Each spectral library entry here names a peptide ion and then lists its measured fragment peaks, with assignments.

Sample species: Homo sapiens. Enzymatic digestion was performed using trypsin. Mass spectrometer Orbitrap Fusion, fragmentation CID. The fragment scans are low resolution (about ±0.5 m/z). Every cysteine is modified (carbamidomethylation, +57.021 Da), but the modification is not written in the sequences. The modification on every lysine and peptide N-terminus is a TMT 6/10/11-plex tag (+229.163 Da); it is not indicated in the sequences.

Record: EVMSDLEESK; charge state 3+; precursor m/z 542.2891
240.99|2
243.18|2
259.13|5
278.68|4
287.74|7
296.72|8 y3^2
343.31|8
346.17|1
352.28|8
358.12|1
359.05|2
361.32|9 y4^2
372.20|1
375.11|1
376.24|53 y1
377.33|6 y1+i
378.26|1
387.26|2
396.17|2
408.72|2
417.80|1
427.19|2
438.92|1
443.05|2
445.27|4 y2-18
452.10|2
452.85|35 b6^2
458.23|3 b2
462.47|3
463.32|52 y2
464.46|5 y2+i
508.31|3 b7-18^2
517.43|83 b7^2
525.68|1
530.34|37
533.24|1
536.36|54 p-18^3
537.39|3
556.28|2
558.43|1
567.66|1
572.64|1
573.27|2
574.33|11 y3-18
575.36|2
581.94|81 b8^2
589.32|7 b3
590.28|1 b3+i
591.18|2
592.48|51 y3
611.44|9
616.46|6 b9-18^2
624.38|5
625.48|100 b9^2
676.27|3 b4
703.47|7 y4-18
721.45|12 y4
791.32|24 b5
792.51|6 b5+i
904.50|25 b6
905.63|9 b6+i
1033.50|13 b7
1034.45|3 b7+i
1035.18|2
Probability: 99%